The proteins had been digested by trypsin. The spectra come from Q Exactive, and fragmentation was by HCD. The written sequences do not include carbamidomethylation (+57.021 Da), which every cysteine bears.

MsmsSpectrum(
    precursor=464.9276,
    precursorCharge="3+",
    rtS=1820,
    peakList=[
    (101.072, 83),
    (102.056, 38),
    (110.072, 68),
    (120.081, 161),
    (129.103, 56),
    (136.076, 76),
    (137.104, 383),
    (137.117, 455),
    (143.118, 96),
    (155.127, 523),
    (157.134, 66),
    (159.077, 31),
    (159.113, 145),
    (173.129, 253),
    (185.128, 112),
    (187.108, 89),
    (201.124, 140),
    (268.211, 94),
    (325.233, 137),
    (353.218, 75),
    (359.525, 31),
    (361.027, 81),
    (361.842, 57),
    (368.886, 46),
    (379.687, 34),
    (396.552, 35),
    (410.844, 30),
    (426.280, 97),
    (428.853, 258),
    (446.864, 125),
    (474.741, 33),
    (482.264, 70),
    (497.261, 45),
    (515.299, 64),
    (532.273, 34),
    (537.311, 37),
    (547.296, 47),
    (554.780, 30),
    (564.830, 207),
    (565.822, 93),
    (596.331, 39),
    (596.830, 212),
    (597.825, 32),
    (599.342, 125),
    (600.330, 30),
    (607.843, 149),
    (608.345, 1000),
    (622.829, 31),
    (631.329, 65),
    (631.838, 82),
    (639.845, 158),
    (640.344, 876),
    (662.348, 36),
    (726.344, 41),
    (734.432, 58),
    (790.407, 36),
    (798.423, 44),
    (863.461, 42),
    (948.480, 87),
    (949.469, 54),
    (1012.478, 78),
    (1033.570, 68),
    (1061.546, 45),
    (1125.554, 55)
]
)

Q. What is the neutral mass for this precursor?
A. 1391.761 Da = 3 × (m/z − 1.00728).

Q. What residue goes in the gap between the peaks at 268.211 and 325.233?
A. A residue mass of 57.021, that of glycine (G), matches the observed gap of 57.022.

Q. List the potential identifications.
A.
1) ISVR[+10.0083]EPM[+15.9949]QTGIK[+8.0142] (confidence 99%)

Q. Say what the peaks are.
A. 101.072 immonium Q, 102.056 immonium E, 137.117 y1-18, 155.127 y1, 173.129 a2, 201.124 b2, 268.211 y2, 325.233 y3, 353.218 internal-SVR[+10.0083], 426.280 y4, 482.264 internal-SVR[+10.0083]E, 537.311 y5-17, 547.296 y9^2, 564.830 y10-64^2, 596.830 y10^2, 608.345 y11-64^2, 631.838 y11-17^2, 640.344 y11^2, 734.432 y7-64, 798.423 y7, 1125.554 b10